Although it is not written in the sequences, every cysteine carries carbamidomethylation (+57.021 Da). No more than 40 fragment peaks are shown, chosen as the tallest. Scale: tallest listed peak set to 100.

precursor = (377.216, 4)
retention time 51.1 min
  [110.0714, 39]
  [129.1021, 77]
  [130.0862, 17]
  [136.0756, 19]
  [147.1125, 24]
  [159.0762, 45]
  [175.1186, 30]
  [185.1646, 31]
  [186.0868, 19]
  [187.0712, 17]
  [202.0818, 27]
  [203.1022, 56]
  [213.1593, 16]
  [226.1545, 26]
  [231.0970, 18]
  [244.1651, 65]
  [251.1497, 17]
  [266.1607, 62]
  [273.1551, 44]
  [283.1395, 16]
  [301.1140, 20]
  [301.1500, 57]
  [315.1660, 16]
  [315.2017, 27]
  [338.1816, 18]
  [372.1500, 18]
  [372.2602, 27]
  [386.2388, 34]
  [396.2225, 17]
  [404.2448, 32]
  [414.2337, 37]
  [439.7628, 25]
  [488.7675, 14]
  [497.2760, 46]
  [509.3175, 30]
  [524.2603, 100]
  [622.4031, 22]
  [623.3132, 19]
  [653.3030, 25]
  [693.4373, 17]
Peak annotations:
147.1125  y1
244.1651  y2
372.2602  y3
509.3175  y4
622.4031  y5
693.4373  y6
404.2448  y7 2+
439.7628  y8 2+
497.2760  y9 2+
213.1593  b2
414.2337  b5
129.1021  y1-H2O
130.0862  y1-NH3
226.1545  y2-H2O
488.7675  y9-NH3 2+
396.2225  b5-H2O
185.1646  a2
386.2388  a5
202.0818  internal-SGG
301.1140  internal-DAN
301.1500  internal-SGGV
315.1660  internal-LSGG
372.1500  internal-DANA
110.0714  imm H
Proposed peptides:
1. VLSGGVDANALHKPK (very high, 99%)
Modified residues: none
Elemental formula: C66H112N20O20
Calculated mass: 1504.8362 Da
Share of listed intensity explained: 58%
Bond coverage: 11 of 14

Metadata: The sample: organism: microbial mat metagenome (Epsilon- and Gammaproteobacteria); material: filamentous microbial biofilm; setting: shallow-water marine gas vent, about 3 m depth; extract: total protein, Laemmli buffer and urea, in-gel trypsin digest; method: label-free nanoLC-MS/MS, C18, Q Exactive HF, data-dependent acquisition. Enzyme: trypsin.